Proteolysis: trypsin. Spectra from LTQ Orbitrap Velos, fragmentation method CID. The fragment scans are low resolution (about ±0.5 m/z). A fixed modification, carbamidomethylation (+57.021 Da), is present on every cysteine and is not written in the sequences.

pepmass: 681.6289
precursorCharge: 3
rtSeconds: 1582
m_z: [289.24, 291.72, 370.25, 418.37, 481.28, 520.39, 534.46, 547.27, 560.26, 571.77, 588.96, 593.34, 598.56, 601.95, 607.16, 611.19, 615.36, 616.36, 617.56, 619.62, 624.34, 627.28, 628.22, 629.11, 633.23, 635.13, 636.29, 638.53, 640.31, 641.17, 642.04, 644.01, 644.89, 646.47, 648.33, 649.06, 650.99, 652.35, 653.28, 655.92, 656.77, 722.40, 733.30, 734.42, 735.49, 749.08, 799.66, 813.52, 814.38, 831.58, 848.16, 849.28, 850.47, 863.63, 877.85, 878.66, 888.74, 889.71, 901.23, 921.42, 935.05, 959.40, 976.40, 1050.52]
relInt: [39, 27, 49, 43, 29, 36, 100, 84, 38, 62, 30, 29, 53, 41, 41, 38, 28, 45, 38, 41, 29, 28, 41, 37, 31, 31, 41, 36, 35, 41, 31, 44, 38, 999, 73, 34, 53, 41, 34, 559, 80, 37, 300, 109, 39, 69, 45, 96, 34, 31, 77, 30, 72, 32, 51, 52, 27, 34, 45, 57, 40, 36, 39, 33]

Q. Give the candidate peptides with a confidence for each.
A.
1. (-17.03)-QRGREEQAEQDGEEEGGR, 99%

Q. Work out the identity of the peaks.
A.
y3+: 289.24
b4+: 481.28
b9++: 534.46
y5+: 547.27
b11++: 655.92
y7+: 733.30
y7+ isotope: 734.42
b14++: 813.52
y9+: 976.40

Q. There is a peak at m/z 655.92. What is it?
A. m/z 655.92 is b11++: the first 11 residues (QRGREEQAEQD), charge 2+.